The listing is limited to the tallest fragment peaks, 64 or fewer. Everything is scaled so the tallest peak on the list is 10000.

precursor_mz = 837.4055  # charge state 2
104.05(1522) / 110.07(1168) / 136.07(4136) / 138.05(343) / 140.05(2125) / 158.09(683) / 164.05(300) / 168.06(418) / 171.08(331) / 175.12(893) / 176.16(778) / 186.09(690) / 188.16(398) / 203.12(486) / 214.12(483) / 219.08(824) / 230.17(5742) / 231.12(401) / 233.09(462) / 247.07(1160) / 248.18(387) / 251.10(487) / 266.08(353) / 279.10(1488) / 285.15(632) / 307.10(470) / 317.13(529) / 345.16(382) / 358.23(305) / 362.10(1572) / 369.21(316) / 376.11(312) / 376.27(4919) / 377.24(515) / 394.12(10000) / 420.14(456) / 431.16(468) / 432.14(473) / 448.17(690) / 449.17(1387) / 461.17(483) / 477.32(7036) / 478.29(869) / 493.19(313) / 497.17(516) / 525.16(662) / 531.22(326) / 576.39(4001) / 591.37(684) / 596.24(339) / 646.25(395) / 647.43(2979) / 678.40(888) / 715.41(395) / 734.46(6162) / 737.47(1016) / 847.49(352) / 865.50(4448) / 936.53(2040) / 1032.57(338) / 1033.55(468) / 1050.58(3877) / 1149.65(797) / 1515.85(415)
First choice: YDDMVNAMSAVTK(tmt)
How sure: high
Modified residues: a TMT 6/10/11-plex tag on K13
Theoretical neutral mass: 1672.8003 Da
Mass error: -2.3 ppm
Explained intensity: 79%
Neutral mass: 1672.796 Da
Explained peaks: 104.05 = immonium M; 136.07 = immonium Y; 158.09 = internal NA-CO; 186.09 = internal NA; 203.12 = internal MV-CO; 214.12 = internal VN; 219.08 = internal MS; 230.17 = cleaved tag; 231.12 = internal MV; 247.07 = internal DM; 251.10 = a(2); 279.10 = b(2); 285.15 = internal VNA; 317.13 = internal NAM; 345.16 = internal MVN; 362.10 = internal DDM; 376.11 = b(3)-H2O; 376.27 = y(1); 394.12 = b(3); 461.17 = internal DDMV; 477.32 = y(2); 497.17 = a(4); 525.16 = b(4); 576.39 = y(3); 647.43 = y(4); 734.46 = y(5); 847.49 = y(6)-H2O; 865.50 = y(6); 936.53 = y(7); 1032.57 = y(8)-H2O; 1033.55 = y(8)-NH3; 1050.58 = y(8); 1149.65 = y(9)

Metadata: The sample material stems from Nematostella vectensis. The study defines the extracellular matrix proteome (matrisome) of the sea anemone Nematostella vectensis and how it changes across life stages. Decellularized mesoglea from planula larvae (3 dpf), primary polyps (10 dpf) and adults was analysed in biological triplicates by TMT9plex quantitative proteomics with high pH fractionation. The sample: material: decellularized mesoglea (extracellular matrix). Enzyme used for proteolysis: trypsin. Tandem mass spectra were obtained on Q Exactive.